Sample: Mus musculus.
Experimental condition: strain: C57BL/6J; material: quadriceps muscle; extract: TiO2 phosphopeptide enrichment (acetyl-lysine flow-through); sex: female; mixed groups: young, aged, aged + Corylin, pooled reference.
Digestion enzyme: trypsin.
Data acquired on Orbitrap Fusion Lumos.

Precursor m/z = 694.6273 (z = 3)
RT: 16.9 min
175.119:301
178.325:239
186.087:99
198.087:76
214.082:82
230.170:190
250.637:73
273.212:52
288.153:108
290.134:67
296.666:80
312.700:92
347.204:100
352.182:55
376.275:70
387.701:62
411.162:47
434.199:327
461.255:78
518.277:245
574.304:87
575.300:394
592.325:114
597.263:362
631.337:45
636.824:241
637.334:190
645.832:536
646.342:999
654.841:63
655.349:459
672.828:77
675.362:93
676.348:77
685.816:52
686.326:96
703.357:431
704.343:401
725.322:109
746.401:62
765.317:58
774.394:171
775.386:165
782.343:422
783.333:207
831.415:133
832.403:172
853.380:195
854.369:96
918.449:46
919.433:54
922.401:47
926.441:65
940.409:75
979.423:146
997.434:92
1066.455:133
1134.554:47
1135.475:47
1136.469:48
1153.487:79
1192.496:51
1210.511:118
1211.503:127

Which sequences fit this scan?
{"(tmt)-GSSGGQAGSS(ph)GSAGQYGSDR": "highly likely, 85%", "(tmt)-GSSGGQAGSSGS(ph)AGQYGSDR": "less likely, 10%"}

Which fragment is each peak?
175.119 y1, 434.199 y4, 597.263 y5, 725.322 y6, 782.343 y7, 853.380 y8, 940.409 y9, 997.434 y10, 461.255 b3, 518.277 b4, 575.300 b5, 703.357 b6, 774.394 b7, 831.415 b8, 918.449 b9, 765.317 y7-NH3, 922.401 y9-H2O, 979.423 y10-H2O, 1066.455 y11-H3PO4, 1153.487 y12-H3PO4, 1210.511 y13-H3PO4, 686.326 b6-NH3, 675.362 a6, 746.401 a7, 186.087 internal GQ, 230.170 tag ion, 1211.503 y13-H3PO4 isotope

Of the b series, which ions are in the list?
b3, b4, b5, b6, b7, b8 and b9.